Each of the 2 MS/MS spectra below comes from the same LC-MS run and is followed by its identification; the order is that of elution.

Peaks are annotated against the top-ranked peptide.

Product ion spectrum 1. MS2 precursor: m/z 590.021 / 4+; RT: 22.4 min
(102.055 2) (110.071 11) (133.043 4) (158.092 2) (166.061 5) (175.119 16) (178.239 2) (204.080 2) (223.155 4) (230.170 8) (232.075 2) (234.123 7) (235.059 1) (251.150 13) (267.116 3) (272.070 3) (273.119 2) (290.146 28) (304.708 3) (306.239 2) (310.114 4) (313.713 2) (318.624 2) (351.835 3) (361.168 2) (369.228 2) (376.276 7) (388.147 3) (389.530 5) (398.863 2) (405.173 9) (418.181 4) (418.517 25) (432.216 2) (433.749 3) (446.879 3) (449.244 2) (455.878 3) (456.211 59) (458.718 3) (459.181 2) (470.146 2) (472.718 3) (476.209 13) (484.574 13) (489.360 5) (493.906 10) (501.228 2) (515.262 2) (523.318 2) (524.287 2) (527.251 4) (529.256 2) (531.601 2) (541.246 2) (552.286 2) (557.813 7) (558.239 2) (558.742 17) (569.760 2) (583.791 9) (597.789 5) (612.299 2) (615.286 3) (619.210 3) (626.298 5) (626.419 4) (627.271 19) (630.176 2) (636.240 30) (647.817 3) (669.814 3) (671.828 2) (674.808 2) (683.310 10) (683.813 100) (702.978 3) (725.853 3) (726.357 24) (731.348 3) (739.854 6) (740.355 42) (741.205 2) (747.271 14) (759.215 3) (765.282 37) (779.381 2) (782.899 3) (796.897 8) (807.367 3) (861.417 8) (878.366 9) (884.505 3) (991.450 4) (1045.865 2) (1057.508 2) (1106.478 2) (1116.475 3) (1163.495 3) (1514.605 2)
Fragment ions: 175.119 is y1, 290.146 is y2, 405.173 is y3, 476.209 is y4, 636.240 is y5, 318.624 is y5++, 765.282 is y6, 878.366 is y7, 991.450 is y8, 1106.478 is y9, 1163.495 is y10, 702.978 is y15+++, 251.150 is b2, 304.708 is b3++, 369.228 is b4++, 449.244 is b5++, 1057.508 is b6, 529.256 is b6++, 597.789 is b7++, 398.863 is b7+++, 626.298 is b8++, 683.813 is b9++, 456.211 is b9+++, 740.355 is b10++, 493.906 is b10+++, 796.897 is b11++, 531.601 is b11+++, 861.417 is b12++, 158.092 is y1-NH3, 273.119 is y2-NH3, 388.147 is y3-NH3, 459.181 is y4-NH3, 619.210 is y5-NH3, 310.114 is y5-NH3++, 747.271 is y6-H2O, 674.808 is b9-H2O++, 731.348 is b10-H2O++, 223.155 is a2, 204.080 is int C(cam)A-CO, 232.075 is int C(cam)A, 470.146 is int C(cam)HGD, 807.367 is int K(tmt)EC(cam)C(cam), 102.055 is imm(E), 110.071 is imm(H), 133.043 is imm(C(cam)), 230.170 is tag ion
Hits:
* IHK(tmt)EC(cam)C(cam)HGDLLEC(cam)ADDR [near certain]
Bond coverage: 15 of 16

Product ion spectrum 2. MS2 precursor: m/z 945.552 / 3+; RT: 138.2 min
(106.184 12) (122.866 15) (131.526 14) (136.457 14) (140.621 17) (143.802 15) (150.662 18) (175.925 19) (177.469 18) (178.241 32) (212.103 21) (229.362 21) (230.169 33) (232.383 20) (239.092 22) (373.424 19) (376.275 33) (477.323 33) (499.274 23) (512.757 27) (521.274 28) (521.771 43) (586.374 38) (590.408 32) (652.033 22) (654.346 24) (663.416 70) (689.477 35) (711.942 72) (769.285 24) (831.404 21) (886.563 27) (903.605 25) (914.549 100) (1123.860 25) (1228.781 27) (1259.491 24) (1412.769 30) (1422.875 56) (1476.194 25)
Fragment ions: 376.275 is y1, 477.323 is y2, 590.408 is y3, 689.477 is y4, 903.605 is y6, 1228.781 is y9, 663.416 is y10++, 1422.875 is y11, 711.942 is y11++, 586.374 is b3, 914.549 is b6, 1412.769 is b10, 212.103 is int PN, 230.169 is tag ion
Hits:
* VK(tmt)EISQPNWTPPPEVTLVLTK(tmt) [near certain]
Bond coverage: 10 of 20

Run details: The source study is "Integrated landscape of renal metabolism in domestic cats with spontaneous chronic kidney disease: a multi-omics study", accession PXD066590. The biological source of the sample is Felis catus. The sample: material: kidney medulla. Proteins were cut into peptides with trypsin. Instrument = Orbitrap Fusion Lumos.